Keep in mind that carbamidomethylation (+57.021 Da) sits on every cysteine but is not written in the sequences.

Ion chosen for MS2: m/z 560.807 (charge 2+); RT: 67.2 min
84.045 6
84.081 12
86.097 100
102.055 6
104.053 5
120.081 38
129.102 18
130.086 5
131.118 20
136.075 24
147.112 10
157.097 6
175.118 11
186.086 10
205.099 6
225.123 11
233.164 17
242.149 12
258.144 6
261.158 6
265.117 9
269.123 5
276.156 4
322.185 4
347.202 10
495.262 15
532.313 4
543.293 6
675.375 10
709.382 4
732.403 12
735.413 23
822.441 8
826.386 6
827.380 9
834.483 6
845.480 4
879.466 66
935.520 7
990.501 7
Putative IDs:
  IQGFNTLTAR, confident, 99%
Modified residues: none
Elemental formula: C49H81N15O15
Intensity explained: 55%
Bond coverage: 5 of 9
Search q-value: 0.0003
Residues the ladder does not order: I1-Q2, N5-L7, T8-A9
Annotated peaks:
84.045 6 immonium Q-NH3
84.081 12 unknown
86.097 100 immonium L/I
102.055 6 unknown
104.053 5 unknown
120.081 38 immonium F
129.102 18 unknown
130.086 5 unknown
131.118 20 unknown
136.075 24 unknown
147.112 10 unknown
157.097 6 unknown
175.118 11 y1
186.086 10 int. QG
205.099 6 unknown
225.123 11 b2-NH3
233.164 17 unknown
242.149 12 b2
258.144 6 unknown
261.158 6 unknown
265.117 9 unknown
269.123 5 unknown
276.156 4 unknown
322.185 4 unknown
347.202 10 y3
495.262 15 y9-H2O++
532.313 4 unknown
543.293 6 unknown
675.375 10 y6
709.382 4 unknown
732.403 12 unknown
735.413 23 unknown
822.441 8 y7
826.386 6 unknown
827.380 9 unknown
834.483 6 unknown
845.480 4 unknown
879.466 66 y8
935.520 7 unknown
990.501 7 y9-NH3

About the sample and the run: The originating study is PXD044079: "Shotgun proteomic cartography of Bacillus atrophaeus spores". Organism: Bacillus atrophaeus ATCC 9372. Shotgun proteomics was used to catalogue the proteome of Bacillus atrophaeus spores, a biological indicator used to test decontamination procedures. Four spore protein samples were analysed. Recorded for this sample: strain: ATCC 9372; material: spores; extract: SDS-PAGE single band, trypsin digest. The proteins underwent trypsin digestion. Tandem mass spectra were obtained on Q Exactive HF.